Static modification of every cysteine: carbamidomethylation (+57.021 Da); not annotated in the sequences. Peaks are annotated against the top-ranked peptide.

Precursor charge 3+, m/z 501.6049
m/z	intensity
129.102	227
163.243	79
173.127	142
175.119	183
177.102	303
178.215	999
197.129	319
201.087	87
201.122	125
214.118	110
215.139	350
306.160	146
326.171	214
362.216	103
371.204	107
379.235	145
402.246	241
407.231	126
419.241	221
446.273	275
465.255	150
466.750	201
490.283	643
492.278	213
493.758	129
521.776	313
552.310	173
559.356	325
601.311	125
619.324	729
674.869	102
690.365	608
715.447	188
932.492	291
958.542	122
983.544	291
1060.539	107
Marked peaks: y1 = 175.119, y2 = 306.160, y3 = 419.241, y4 = 490.283, y5 = 619.324, y6 = 690.365, y7 = 932.492, y7++ = 466.750, y8 = 1060.539, b6++ = 407.231, y5-H2O = 601.311, y8-H2O++ = 521.776, b3-H2O = 326.171, a2 = 215.139, internal TV-CO = 173.127, internal AE = 201.087, internal TV = 201.122, internal QK[GG] = 371.204
Proposed sequence: ELTVQK[GG]AEALMR
Confidence in the match: very strong, 99%
Also possible: n/a
Elemental formula: C63H111N19O21S
Monoisotopic mass: 1501.7923 Da
Precursor mass error: +0.4 ppm
Share of listed intensity explained: 51%
Source protein: Protein cholesin (CHLSN, Q9BRJ6)
Taxon: Homo sapiens
Observed mass: 1501.793 Da

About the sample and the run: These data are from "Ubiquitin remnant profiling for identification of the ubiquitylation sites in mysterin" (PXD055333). This sample is of Homo sapiens origin. Cleaved with trypsin. Spectra were recorded on Orbitrap Fusion Lumos using HCD fragmentation.